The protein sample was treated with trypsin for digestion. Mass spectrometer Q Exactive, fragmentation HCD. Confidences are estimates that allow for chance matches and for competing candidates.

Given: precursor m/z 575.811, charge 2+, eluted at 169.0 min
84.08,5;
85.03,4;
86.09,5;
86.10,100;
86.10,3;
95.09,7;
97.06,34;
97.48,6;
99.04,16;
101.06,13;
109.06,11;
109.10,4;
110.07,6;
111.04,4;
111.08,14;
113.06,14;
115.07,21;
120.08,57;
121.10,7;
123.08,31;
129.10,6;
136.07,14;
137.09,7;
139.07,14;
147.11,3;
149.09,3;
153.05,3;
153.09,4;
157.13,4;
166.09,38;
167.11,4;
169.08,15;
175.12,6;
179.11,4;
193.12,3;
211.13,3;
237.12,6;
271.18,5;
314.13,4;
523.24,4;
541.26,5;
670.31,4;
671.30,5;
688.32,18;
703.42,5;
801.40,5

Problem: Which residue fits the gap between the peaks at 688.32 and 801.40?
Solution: A gap of 113.08 fits leucine or isoleucine (L/I), residue mass 113.08.

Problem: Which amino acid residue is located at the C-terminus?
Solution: Phenylalanine, i.e. F.

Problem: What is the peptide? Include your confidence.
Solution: NPDTIFILAF
Estimated probability: 0.99

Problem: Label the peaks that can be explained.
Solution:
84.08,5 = ?;
85.03,4 = ?;
86.09,5 = ?;
86.10,100 = imm(L/I);
86.10,3 = ?;
95.09,7 = ?;
97.06,34 = ?;
97.48,6 = ?;
99.04,16 = ?;
101.06,13 = ?;
109.06,11 = ?;
109.10,4 = ?;
110.07,6 = ?;
111.04,4 = ?;
111.08,14 = ?;
113.06,14 = ?;
115.07,21 = ?;
120.08,57 = imm(F);
121.10,7 = ?;
123.08,31 = ?;
129.10,6 = ?;
136.07,14 = ?;
137.09,7 = ?;
139.07,14 = ?;
147.11,3 = ?;
149.09,3 = ?;
153.05,3 = ?;
153.09,4 = ?;
157.13,4 = ?;
166.09,38 = y1;
167.11,4 = ?;
169.08,15 = ?;
175.12,6 = ?;
179.11,4 = ?;
193.12,3 = ?;
211.13,3 = ?;
237.12,6 = y2;
271.18,5 = ?;
314.13,4 = int(PDT);
523.24,4 = b5-H2O;
541.26,5 = b5;
670.31,4 = b6-H2O;
671.30,5 = b6-NH3;
688.32,18 = b6;
703.42,5 = ?;
801.40,5 = b7

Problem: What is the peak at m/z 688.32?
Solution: m/z 688.32 is due to b6, that is, the first 6 residues (NPDTIF), charge 1+.

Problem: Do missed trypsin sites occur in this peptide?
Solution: No missed cleavages.